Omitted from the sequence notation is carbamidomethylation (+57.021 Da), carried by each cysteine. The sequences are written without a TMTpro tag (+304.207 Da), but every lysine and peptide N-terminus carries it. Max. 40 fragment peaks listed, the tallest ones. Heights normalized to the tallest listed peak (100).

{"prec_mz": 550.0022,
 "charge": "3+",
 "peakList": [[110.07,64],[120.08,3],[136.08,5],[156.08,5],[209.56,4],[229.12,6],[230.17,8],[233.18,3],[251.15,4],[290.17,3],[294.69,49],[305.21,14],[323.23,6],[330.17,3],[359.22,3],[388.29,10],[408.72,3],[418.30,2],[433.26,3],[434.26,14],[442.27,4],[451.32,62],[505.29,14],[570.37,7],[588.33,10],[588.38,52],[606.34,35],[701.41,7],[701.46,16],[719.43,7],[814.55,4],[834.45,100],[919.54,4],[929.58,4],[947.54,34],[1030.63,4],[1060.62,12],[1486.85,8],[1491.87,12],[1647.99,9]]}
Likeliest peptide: EATIDLLHK
Confidence in the match: 99%
Modified residues: only the fixed ones
Formula: C62[13C]14H128N14[15N]4O21
Theoretical neutral mass: 1646.9853 Da
Bond coverage: 8 of 8
From protein: Probable proline--tRNA ligase, mitochondrial (PARS2, A0A9F2NPZ6)
Protein positions: 457-465
Species: Python bivittatus
Neutral mass: 1646.985 Da
Annotation: y1 = 451.32, y2 = 588.38, y2^2 = 294.69, y3 = 701.46, y4 = 814.55, y5 = 929.58, b1 = 434.26, b2 = 505.29, b3 = 606.34, b4 = 719.43, b5 = 834.45, b6 = 947.54, b7 = 1060.62, y2-H2O = 570.37, b3-H2O = 588.33, b4-H2O = 701.41, a6 = 919.54, prec = 1647.99, int. ID = 229.12, int. LH = 251.15, int. TID = 330.17, Imm-H = 110.07, cleaved tag = 305.21

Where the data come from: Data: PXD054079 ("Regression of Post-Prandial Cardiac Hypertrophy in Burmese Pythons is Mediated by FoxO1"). Sample source (organism): Python bivittatus. Experimental condition: material: heart ventricle tissue; mixed: pooled feeding timepoints (TMT multiplex). The peptides result from digestion with trypsin. For these measurements the instrument was Q Exactive HF-X. The peak lists were processed by MaxQuant, which moves fragments of known charge to their 1+ m/z.